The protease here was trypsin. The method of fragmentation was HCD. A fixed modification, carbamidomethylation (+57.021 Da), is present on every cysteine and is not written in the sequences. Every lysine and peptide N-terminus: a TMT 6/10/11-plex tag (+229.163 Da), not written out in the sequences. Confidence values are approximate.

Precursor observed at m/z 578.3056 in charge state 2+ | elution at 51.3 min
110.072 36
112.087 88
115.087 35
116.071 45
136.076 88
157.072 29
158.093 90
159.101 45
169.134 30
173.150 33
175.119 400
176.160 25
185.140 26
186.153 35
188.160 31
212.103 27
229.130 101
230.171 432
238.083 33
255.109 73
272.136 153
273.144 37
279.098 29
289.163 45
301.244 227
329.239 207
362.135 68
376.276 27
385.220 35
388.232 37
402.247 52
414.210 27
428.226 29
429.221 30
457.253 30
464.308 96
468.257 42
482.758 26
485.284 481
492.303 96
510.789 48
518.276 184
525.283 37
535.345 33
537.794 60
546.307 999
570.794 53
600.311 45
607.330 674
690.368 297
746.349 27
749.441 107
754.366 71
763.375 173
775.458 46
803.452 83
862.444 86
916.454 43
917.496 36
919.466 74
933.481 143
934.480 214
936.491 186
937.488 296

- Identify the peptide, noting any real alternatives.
  VYDM[+15.9949]INR (confident)

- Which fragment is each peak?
  112.087 -> R-NH3 immonium, 136.076 -> Y immonium, 158.093 -> y1-NH3, 175.119 -> y1, 230.171 -> tag ion, 272.136 -> y2-NH3, 289.163 -> y2, 301.244 -> a1, 329.239 -> b1, 385.220 -> y3-NH3, 402.247 -> y3, 464.308 -> a2, 485.284 -> y4-CH4SO, 492.303 -> b2, 546.307 -> precursor-CH4SO++, 600.311 -> y5-CH4SO, 607.330 -> b3, 690.368 -> b4-CH4SO, 754.366 -> b4, 763.375 -> y6-CH4SO, 803.452 -> b5-CH4SO, 917.496 -> b6-CH4SO

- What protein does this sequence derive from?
  Eukaryotic initiation factor 4A (eIF4A, Q02748), residues 159 to 165 (other genes whose proteins hold it: 1).

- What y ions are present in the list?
  y1, y2 and y3.

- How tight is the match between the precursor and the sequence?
  The m/z calculates to 578.3051, so the error is +0.8 ppm.

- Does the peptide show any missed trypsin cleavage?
  Missed cleavages: none.